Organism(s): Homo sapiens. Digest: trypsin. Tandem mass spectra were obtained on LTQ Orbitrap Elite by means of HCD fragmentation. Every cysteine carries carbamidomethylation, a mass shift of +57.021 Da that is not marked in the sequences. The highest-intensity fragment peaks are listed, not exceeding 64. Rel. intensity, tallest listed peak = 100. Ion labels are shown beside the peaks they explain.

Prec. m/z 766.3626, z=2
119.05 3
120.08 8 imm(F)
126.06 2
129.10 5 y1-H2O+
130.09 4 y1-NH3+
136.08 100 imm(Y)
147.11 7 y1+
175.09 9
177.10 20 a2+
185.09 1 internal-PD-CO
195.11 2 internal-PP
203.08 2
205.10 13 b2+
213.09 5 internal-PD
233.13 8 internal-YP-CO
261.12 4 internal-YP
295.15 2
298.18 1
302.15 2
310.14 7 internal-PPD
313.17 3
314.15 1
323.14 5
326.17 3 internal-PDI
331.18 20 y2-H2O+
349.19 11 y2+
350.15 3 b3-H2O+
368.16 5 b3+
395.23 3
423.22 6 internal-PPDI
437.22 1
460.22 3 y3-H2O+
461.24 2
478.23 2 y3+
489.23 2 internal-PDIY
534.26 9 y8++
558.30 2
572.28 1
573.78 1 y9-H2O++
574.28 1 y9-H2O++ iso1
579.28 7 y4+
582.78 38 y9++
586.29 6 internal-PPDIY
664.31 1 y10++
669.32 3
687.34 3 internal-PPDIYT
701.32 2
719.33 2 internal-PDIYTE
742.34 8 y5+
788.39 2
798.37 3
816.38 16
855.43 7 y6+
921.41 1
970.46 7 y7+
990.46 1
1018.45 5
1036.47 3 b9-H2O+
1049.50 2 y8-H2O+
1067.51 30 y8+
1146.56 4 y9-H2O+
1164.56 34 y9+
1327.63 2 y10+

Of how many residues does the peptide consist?
12 residues.

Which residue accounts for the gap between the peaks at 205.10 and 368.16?
Subtraction gives 163.06, which matches the residue mass of tyrosine (Y) (163.06).

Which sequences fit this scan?
#1 GFYPPDIYTEW(+15.99)K, 0.90

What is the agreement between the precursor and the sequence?
With a calculated m/z of 766.3588, the error comes to +4.9 ppm.

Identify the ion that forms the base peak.
The annotation at m/z 136.08 is imm(Y), which stands for the immonium ion of tyrosine.